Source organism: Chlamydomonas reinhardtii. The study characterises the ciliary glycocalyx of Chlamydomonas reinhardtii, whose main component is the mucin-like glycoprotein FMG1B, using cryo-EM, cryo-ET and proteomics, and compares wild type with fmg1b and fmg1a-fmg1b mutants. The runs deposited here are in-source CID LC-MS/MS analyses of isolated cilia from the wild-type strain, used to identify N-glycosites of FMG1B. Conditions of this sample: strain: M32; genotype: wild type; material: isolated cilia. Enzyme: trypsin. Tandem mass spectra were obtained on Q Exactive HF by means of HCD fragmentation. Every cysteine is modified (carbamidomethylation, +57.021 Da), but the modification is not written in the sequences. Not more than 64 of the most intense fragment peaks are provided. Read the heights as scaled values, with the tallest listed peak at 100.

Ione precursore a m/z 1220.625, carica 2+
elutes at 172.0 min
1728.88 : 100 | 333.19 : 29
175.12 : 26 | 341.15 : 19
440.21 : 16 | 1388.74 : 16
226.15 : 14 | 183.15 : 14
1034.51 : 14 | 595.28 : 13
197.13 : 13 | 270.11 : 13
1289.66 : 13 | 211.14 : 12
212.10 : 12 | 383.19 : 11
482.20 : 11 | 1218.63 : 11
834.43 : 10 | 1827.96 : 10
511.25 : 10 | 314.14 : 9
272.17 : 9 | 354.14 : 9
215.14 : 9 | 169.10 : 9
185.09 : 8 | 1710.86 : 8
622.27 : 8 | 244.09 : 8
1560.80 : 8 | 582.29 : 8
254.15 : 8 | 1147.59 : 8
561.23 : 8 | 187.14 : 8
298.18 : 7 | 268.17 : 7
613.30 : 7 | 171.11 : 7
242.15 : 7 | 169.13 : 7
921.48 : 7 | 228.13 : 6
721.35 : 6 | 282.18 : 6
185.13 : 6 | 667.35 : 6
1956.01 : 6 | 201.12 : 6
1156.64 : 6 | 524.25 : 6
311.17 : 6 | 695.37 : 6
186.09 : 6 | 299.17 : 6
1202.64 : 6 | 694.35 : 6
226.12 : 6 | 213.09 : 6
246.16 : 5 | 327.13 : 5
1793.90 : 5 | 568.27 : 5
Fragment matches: int PA at 169.10, int VP-CO at 169.13, b2+ at 171.11, y1+ at 175.12, int AI at 185.13, int GGA at 186.09, int VP at 197.13, int PAG at 226.12, int GAV at 228.13, int VAA at 242.15, int GEG at 244.09, y2+ at 246.16, int AVP at 268.17, int AGAV at 299.17, y3+ at 333.19, int PAGD at 341.15, int PAGDV at 440.21, int PAGDVA at 511.25, b7-H2O+ at 524.25, b8-H2O+ at 595.28, b8+ at 613.30, y6+ at 622.27, b9-H2O+ at 694.35, y7+ at 721.35, y8+ at 834.43, y10+ at 1034.51, y11+ at 1147.59, y12+ at 1218.63, y13+ at 1289.66, y14+ at 1388.74, y16+ at 1560.80, y18-H2O+ at 1710.86, y18+ at 1728.88, y19+ at 1827.96, y21+ at 1956.01
Peptide matches: {"LGEGGAGAVPAGDVAAIAELVSSDSAR": "99%"}
Formula: C102H170N30O39; Intensity explained: 65%; Cleavages seen: 16 of 26; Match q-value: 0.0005; Precursor neutral mass: 2439.235 Da; Order not fixed by the main ion series: L1-G2, E3-A6, G7-A8, P10-A11, G12-D13, A18-E19, S22-D24